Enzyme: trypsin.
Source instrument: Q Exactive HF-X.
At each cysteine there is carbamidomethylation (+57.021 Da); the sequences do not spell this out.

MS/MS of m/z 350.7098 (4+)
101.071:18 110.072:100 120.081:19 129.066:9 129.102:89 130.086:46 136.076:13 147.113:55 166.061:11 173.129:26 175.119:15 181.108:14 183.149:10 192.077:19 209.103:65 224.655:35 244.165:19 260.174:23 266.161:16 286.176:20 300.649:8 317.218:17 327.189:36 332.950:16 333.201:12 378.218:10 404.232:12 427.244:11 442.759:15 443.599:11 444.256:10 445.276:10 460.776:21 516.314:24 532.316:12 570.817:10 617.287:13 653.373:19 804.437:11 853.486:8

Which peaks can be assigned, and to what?
- y1 +K, 147.113
- y3 +GI, 317.218
- y4 +Q, 445.276
- y5 +A, 516.314
- y6 +H, 653.373
- y6++, 327.189
- y8 +SI, 853.486
- y8++, 427.244
- y10++ +PL, 532.316
- y12+++ +HK, 443.599
- y12++++, 332.950
- b2 +AH, 209.103
- b8++, 442.759
- b11++ +AQG, 570.817
- y1-H2O, 129.102
- y1-NH3, 130.086
- a2, 181.108
- int(HK), 266.161
- imm Q, 101.071
- imm H, 110.072
- y12++++ M+1, 333.201

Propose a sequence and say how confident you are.
AHKPLSIHAQGIK
Certainty: secure, 99%